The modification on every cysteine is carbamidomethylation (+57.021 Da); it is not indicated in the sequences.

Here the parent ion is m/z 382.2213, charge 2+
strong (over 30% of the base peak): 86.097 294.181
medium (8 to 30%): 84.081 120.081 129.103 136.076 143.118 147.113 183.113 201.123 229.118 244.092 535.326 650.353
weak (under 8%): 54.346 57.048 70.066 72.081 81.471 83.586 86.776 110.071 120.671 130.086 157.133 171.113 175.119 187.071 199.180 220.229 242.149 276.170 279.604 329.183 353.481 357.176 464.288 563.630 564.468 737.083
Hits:
* LDAGIFK (prob. 99%)
Error: +0.6 ppm
Backbone bonds with an ion: 6 of 6
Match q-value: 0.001
Taxon: Verticillium dahliae
Measured neutral mass: 762.428 Da
Stretches of unproven order: none
Ions assigned:
ion	m/z
y1	147.113
y2	294.181
y4	464.288
y5	535.326
y6	650.353
b2	229.118
b4	357.176
y1-H2O	129.103
y1-NH3	130.086
y2-H2O	276.170
a2	201.123
a4	329.183
GI-CO internal	143.118
GI internal	171.113
DA internal	187.071
AGI internal	242.149
DAG internal	244.092
immonium K-NH3	84.081
immonium L/I	86.097
immonium F	120.081

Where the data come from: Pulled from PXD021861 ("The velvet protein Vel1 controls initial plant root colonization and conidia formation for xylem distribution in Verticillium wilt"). The sample analysed here came from Verticillium dahliae JR2. Recorded for this sample: strain: JR2; material: mycelium; medium: potato dextrose medium; time: 72 h growth; extract: GFP-Trap affinity pull-down. The digesting enzyme was trypsin. What were the spectra measured on? Q Exactive HF. Processing: isotope clusters collapsed and converted to charge 1; other peaks left as measured.